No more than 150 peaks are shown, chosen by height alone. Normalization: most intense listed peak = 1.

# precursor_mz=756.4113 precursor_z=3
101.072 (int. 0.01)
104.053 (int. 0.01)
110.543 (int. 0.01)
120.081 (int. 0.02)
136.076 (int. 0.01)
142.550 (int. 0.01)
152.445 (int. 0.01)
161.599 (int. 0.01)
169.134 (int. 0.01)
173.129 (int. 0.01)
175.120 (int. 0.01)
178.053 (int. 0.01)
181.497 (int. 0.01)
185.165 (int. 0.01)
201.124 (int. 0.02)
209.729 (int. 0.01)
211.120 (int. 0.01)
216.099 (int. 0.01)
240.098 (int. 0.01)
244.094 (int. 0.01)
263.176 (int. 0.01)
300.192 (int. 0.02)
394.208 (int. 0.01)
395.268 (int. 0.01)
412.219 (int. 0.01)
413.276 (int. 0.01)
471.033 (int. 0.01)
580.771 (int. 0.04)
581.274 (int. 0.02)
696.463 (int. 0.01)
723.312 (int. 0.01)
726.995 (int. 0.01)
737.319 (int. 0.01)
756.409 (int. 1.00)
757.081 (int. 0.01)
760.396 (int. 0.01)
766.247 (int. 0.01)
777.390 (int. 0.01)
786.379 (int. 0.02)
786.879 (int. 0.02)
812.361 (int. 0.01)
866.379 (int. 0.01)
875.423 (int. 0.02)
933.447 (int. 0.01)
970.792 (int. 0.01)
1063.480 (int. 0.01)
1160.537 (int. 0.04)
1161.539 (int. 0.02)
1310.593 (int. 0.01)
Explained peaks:
  101.072 Imm-Q
  104.053 Imm-M
  173.129 a2
  175.120 y1
  201.124 b2
  216.099 internal-SQ
  300.192 b3
  395.268 b4-H2O
  412.219 internal-PVSQ
  413.276 b4
  580.771 y10++
  581.274 y10++ isotope
  696.463 b7
  756.409 prec+++
  760.396 y6
  786.379 y14++
  786.879 y14++ isotope
  875.423 y7
  1063.480 y9
  1160.537 y10
  1161.539 y10 isotope
Rank 1: SLVLLGLPVSQPGMN[Deamidated]SQLEQR [0.90]
PTMs: deamidation on N15; Elemental formula: C98H167N27O32S; Monoisotopic mass: 2266.1991 Da; Precursor mass error: +5.7 ppm; Matched intensity: 90%; Bonds covered: 9 of 20; Species: Homo sapiens; Precursor neutral mass: 2266.212 Da; Order taken from the database: S1-L2, L5-L7, P8-Q11, G13-M14, S16-Q20

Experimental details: Taxonomy: Homo sapiens. Experimental condition: strain: U2OS; material: cells; method: Q Exactive HF; fraction: F5. Cleavage enzyme: trypsin. Fragmentation by HCD.